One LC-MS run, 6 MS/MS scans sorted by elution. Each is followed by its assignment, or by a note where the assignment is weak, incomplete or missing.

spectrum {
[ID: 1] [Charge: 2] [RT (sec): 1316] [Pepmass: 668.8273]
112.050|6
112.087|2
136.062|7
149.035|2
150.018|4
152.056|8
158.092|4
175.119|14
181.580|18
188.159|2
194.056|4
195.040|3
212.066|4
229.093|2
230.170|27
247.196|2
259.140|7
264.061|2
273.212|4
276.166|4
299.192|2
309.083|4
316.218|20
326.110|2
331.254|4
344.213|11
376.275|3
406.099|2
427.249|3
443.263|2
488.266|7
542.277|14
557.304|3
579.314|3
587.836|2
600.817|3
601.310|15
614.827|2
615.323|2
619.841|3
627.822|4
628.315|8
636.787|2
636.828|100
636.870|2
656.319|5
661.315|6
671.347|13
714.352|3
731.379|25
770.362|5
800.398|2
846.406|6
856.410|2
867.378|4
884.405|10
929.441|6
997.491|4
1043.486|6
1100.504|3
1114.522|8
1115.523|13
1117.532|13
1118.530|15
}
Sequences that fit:
1. [TMT6plex]-NM[Oxidation]DNNNITR, firm, 99%
Assigned peaks:
y1	175.119
y2	276.166
y6	731.379
y7	846.406
b1	344.213
y1-NH3	158.092
y2-NH3	259.140
y6-NH3	714.352
y8-CH4SO	929.441
b2-CH4SO	427.249
b3-CH4SO	542.277
b4-CH4SO	656.319
b5-CH4SO	770.362
b6-CH4SO	884.405
b7-CH4SO	997.491
b7-H2O	1043.486
a1	316.218
prec-CH4SO(2+)	636.828
Imm-R-NH3	112.087
whole tag	230.170

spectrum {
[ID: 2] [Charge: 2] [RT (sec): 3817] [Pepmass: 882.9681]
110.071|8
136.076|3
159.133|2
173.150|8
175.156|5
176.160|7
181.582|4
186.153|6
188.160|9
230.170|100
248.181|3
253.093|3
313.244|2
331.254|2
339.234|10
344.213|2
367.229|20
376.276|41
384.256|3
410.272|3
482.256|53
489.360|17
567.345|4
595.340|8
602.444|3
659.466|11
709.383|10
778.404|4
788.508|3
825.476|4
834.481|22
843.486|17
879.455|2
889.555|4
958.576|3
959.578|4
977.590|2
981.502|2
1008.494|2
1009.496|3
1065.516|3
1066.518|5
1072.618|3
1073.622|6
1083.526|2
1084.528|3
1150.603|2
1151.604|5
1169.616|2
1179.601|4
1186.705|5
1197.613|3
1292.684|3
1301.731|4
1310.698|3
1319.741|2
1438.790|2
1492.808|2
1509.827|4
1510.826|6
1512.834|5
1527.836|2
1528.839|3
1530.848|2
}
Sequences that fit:
1. [TMT6plex]-HDINS[Phospho]TEGIIK[TMT6plex], good, 95%
Assigned peaks:
y1	376.276
y2	489.360
y3	602.444
y4	659.466
y5	788.508
y6	889.555
b1	367.229
b2	482.256
b3	595.340
b4	709.383
y7-H3PO4	958.576
y8-H3PO4	1072.618
b5-H3PO4	778.404
b6-H3PO4	879.455
b7-H3PO4	1008.494
b8-H3PO4	1065.516
a1	339.234
a3	567.345
Imm-H	110.071
whole tag	230.170

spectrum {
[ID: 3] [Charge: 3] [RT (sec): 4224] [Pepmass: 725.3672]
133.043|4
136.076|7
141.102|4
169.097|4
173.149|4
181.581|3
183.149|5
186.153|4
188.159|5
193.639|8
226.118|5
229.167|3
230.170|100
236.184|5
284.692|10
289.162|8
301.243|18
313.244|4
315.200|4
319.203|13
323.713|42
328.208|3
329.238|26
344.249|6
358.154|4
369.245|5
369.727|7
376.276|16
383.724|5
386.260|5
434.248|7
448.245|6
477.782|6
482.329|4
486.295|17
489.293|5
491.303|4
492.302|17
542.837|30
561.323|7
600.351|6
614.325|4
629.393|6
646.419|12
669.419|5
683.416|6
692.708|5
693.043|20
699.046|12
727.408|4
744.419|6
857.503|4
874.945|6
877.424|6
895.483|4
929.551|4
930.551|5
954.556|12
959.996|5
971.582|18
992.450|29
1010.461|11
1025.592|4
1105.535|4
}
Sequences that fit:
1. [TMT6plex]-VYS[Phospho]SNDDIPLDNRK[TMT6plex], fair, 80%
2. [TMT6plex]-VYSS[Phospho]NDDIPLDNRK[TMT6plex], speculative, 15%
Assigned peaks under the best match:
y1	376.276
y3	646.419
y3(2+)	323.713
y6	971.582
y6(2+)	486.295
y7(2+)	542.837
y8(2+)	600.351
b1	329.238
b2	492.302
y3-NH3	629.393
y3-NH3(2+)	315.200
y4-NH3	744.419
y5-NH3	857.503
y6-NH3	954.556
y6-NH3(2+)	477.782
b3-H3PO4	561.323
b6-H3PO4	877.424
b7-H3PO4	992.450
b8-H3PO4	1105.535
a1	301.243
prec-H3PO4(3+)	692.708
Imm-Y	136.076
whole tag	230.170

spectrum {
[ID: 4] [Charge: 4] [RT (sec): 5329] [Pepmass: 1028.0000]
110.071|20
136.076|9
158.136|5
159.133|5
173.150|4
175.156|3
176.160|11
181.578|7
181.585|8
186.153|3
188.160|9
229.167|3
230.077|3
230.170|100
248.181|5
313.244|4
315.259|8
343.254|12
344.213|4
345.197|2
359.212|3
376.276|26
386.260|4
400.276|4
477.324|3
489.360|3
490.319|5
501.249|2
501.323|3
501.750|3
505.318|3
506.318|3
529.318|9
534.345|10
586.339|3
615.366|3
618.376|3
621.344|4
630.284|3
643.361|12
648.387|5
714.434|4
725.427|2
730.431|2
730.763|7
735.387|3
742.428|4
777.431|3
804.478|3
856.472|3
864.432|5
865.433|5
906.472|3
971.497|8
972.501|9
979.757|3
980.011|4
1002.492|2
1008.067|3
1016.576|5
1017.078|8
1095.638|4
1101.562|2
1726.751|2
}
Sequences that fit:
1. [TMT6plex]-LGENVNDGAS[Phospho]ENS[Phospho]EDPK[TMT6plex]K[TMT6plex]LTEQEENGTK[TMT6plex], speculative, 35%
2. [TMT6plex]-LGENVNDGAS[Phospho]ENSEDPK[TMT6plex]K[TMT6plex]LT[Phospho]EQEENGTK[TMT6plex], speculative, 30%
3. [TMT6plex]-LGENVNDGASENS[Phospho]EDPK[TMT6plex]K[TMT6plex]LT[Phospho]EQEENGTK[TMT6plex], speculative, 30%
Assigned peaks under the best match:
y1	376.276
y2	477.324
y3	534.345
y4	648.387
y5	777.431
y6	906.472
y13(3+)	730.431
b1	343.254
b2	400.276
b3	529.318
b4	643.361
b5	742.428
b6	856.472
b7	971.497
a1	315.259
a3	501.323
a4	615.366
a5	714.434
whole tag	230.170
b7 13C	972.501

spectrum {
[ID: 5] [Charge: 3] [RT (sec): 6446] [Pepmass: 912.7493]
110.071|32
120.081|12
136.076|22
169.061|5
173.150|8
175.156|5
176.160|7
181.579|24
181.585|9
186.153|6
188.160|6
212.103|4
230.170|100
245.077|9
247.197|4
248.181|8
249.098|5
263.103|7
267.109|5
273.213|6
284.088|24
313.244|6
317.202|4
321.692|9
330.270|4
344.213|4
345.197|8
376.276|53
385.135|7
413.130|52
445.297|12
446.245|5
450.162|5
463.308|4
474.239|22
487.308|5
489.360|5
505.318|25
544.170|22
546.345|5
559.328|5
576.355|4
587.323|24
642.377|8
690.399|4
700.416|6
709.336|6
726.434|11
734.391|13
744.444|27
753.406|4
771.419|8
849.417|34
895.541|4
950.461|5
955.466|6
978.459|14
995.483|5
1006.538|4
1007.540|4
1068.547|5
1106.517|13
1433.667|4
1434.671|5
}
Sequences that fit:
1. [TMT6plex]-DEIFDEQVSDYLS[Phospho]DEHEK[TMT6plex], good, 95%
Assigned peaks:
y1	376.276
y2	505.318
y3	642.377
y3(2+)	321.692
y4	771.419
b1	345.197
b2	474.239
b3	587.323
b4	734.391
b5	849.417
b6	978.459
b7	1106.517
y2-H2O	487.308
y4-H2O	753.406
y6-H3PO4	955.466
y7-H3PO4	1068.547
y10-H3PO4	1433.667
a1	317.202
a2	446.245
a3	559.328
a6	950.461
int. DE	245.077
int. EH-H2O	249.098
int. FD	263.103
int. EH	267.109
Imm-H	110.071
Imm-F	120.081
Imm-Y	136.076
whole tag	230.170
y10-H3PO4 13C	1434.671

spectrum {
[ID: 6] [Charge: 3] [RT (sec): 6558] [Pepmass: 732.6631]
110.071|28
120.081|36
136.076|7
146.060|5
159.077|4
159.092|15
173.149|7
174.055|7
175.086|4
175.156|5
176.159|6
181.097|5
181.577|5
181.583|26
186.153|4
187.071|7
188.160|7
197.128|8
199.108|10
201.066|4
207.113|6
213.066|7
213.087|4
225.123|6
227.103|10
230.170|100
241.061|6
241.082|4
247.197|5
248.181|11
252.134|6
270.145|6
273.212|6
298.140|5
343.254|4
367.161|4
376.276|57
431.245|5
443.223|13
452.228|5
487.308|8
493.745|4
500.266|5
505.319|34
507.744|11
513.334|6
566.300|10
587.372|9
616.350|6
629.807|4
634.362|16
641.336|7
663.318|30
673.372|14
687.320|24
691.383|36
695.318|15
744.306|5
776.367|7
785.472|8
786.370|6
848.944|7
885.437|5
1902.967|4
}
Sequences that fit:
1. [TMT6plex]-SNNENPNM[Oxidation]LS[Phospho]NS[Phospho]LK[TMT6plex], tentative, 60%
Assigned peaks:
y1	376.276
b2	431.245
b6	885.437
whole tag	230.170

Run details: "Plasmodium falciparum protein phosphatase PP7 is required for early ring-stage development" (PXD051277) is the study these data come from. Source organism: Plasmodium falciparum 3D7. The study examines the role of the calcium-dependent phosphatase PP7 in asexual blood-stage Plasmodium falciparum using a rapamycin-inducible DiCre gene disruption line. Schizonts from vehicle (DMSO) and rapamycin-treated PP7-HA:loxP parasites (five replicates each) were pooled into one TMT10plex set for phosphoproteomics, so each run mixes both conditions. Conditions of this sample: strain: 3D7 DiCre PP7-HA:loxP; material: schizonts (saponin-lysed parasite pellet); medium: RPMI 1640 with Albumax II in human erythrocytes; extract: SMOAC phosphopeptide enrichment, basic reversed-phase fractionation; tmt channels: vehicle (DMSO) vs rapamycin-induced PP7 disruption, 5 each; fraction: fraction 4. Digestion protease: trypsin. Precursors were fragmented using HCD; instrument: Orbitrap Eclipse.